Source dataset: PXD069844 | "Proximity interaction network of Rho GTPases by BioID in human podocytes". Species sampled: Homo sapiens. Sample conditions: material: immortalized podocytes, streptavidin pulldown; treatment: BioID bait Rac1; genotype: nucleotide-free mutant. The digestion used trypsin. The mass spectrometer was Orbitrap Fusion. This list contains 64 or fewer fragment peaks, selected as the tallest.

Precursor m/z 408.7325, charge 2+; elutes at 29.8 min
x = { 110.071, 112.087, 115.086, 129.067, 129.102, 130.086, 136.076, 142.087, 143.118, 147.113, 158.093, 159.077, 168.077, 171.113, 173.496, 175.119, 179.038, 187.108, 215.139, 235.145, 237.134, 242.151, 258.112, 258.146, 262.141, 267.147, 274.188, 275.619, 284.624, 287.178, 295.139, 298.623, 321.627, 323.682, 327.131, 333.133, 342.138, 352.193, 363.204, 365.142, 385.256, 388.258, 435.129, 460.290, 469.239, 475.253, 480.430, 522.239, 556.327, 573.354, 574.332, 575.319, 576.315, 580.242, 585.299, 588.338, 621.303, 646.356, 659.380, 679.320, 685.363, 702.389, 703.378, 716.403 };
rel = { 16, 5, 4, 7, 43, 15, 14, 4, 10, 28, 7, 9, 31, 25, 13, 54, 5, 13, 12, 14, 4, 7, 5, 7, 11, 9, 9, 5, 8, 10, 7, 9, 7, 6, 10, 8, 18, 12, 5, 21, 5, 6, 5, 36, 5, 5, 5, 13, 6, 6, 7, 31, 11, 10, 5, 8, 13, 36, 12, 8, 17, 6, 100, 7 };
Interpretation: LGADK[Carboxymethyl]VR (confidence 0.75)
Precursor neutral mass: 815.450 Da
Fragment annotation: y(6) at 703.378, y(1) at 175.119, y(5) at 646.356, y(3) at 460.290, y(4) at 575.319, b(2) at 171.113, y(6)-H2O at 685.363, y(6) 2+ at 352.193, a(2) at 143.118, y(2) at 274.188, b(3) at 242.151, y(1)-NH3 at 158.093, int(GA) at 129.067, y(5) 2+ at 323.682, R-NH3 immonium at 112.087